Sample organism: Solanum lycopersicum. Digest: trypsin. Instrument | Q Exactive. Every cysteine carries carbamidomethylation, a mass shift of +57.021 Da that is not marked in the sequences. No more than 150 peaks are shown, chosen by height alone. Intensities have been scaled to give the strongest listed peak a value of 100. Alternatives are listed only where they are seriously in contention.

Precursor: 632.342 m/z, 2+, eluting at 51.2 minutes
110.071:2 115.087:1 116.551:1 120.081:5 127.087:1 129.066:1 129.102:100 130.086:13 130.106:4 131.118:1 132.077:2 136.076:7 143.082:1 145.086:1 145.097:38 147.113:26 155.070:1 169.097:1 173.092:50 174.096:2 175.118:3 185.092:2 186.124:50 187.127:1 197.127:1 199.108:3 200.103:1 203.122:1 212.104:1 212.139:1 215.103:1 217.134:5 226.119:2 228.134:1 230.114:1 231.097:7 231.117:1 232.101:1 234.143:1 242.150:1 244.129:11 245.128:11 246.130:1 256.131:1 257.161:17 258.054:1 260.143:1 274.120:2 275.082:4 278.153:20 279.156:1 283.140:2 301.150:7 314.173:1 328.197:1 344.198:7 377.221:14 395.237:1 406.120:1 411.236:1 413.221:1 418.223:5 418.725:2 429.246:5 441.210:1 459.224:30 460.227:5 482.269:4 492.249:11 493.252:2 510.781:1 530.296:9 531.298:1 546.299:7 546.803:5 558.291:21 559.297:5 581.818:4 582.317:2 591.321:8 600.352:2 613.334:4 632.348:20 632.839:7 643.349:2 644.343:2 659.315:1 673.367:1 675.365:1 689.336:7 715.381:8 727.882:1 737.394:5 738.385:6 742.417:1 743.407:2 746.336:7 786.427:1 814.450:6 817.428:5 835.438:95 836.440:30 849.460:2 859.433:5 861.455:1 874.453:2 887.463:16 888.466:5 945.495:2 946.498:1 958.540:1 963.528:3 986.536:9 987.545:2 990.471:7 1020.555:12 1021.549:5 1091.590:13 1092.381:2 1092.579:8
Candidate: TAAGKPFVDVMK (0.99)
Chemical formula: C57H94N14O16S | Cleavages seen: 11 of 11 | From protein: Fructose-bisphosphate aldolase (A0A3Q7ILY0) | Protein's organism: Solanum lycopersicum | Neutral mass: 1262.669 Da | Residues the ladder does not order: none
Assigned peaks: 147.113 (y1), 278.153 (y2), 377.221 (y3), 492.249 (y4), 591.321 (y5), 738.385 (y6), 835.438 (y7), 418.223 (y7(2+)), 963.528 (y8), 482.269 (y8(2+)), 1020.555 (y9), 510.781 (y9(2+)), 1091.590 (y10), 546.299 (y10(2+)), 581.818 (y11(2+)), 173.092 (b2), 244.129 (b3), 301.150 (b4), 429.246 (b5), 673.367 (b7), 887.463 (b9), 986.536 (b10), 129.102 (y1-18), 130.086 (y1-17), 260.143 (y2-18), 817.428 (y7-18), 226.119 (b3-18), 283.140 (b4-18), 411.236 (b5-18), 145.097 (a2), 958.540 (a10), 115.087 (int AA-28), 129.066 (int AG), 143.082 (int AA), 186.124 (int GK), 200.103 (int AAG), 203.122 (int VM-28), 215.103 (int VD), 217.134 (int PF-28), 231.117 (int VM), 245.128 (int PF), 257.161 (int AGK), 314.173 (int VDV), 328.197 (int AAGK), 344.198 (int PFV), 459.224 (int PFVD), 558.291 (int PFVDV), 689.336 (int PFVDVM), 120.081 (imm(F)), 130.106 (y1-18+i), 174.096 (b2+i), 187.127 (int GK+i), 246.130 (int PF+i), 279.156 (y2+i), 418.725 (y7(2+)+i), 460.227 (int PFVD+i), 493.252 (y4+i), 546.803 (y10(2+)+i), 559.297 (int PFVDV+i), 582.317 (y11(2+)+i), 836.440 (y7+i), 888.466 (b9+i), 987.545 (b10+i)